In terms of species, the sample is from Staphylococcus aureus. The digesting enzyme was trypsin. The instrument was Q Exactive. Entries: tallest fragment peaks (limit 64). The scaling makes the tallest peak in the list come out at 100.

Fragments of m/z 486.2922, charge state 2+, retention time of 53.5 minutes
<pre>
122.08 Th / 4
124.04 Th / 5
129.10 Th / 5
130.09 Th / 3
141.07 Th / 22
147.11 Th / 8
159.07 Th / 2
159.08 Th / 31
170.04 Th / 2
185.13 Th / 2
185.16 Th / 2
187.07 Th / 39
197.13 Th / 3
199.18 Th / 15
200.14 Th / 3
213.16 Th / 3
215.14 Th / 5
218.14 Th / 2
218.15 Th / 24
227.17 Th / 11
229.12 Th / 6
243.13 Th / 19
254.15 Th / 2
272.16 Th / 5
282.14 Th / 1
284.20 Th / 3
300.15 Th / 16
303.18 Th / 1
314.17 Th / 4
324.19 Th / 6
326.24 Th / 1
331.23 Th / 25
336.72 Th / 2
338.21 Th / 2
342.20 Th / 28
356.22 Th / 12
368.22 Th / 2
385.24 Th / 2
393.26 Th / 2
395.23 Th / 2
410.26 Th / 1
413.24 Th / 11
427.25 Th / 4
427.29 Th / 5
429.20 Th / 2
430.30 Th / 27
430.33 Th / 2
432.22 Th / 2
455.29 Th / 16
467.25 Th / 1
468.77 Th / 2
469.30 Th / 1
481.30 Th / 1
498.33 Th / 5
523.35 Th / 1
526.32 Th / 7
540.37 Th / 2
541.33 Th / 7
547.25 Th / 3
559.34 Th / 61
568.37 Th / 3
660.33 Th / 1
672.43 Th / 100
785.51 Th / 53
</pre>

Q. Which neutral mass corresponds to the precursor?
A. First m/z − 1.00728, then × 2: 970.570 Da.

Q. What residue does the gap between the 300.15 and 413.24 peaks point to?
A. Gap 113.09: leucine or isoleucine (L/I), residue mass 113.08.

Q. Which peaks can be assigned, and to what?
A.
- 147.11: y(1)+
- 218.15: y(2)+
- 331.23: y(3)+
- 430.30: y(4)+
- 559.34: y(5)+
- 672.43: y(6)+
- 336.72: y(6)++
- 785.51: y(7)+
- 393.26: y(7)++
- 187.07: b(2)+
- 300.15: b(3)+
- 413.24: b(4)+
- 129.10: y(1)-H2O+
- 130.09: y(1)-NH3+
- 200.14: y(2)-H2O+
- 541.33: y(5)-H2O+
- 282.14: b(3)-H2O+
- 395.23: b(4)-H2O+
- 159.08: a(2)+
- 272.16: a(3)+
- 385.24: a(4)+
- 185.13: internal LA
- 185.16: internal VL-CO
- 199.18: internal IL-CO
- 213.16: internal VL
- 215.14: internal EI-CO
- 227.17: internal IL
- 229.12: internal EV
- 243.13: internal EI
- 284.20: internal VLA
- 324.19: internal LEV-H2O
- 338.21: internal EIL-H2O
- 342.20: internal LEV
- 356.22: internal EIL
- 455.29: internal ILEV

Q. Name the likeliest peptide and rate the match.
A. GEILEVLAK, 99%

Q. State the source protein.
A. Arginine--tRNA ligase (argS, Q932F6), residues 268 to 276.

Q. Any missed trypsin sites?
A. Zero missed sites.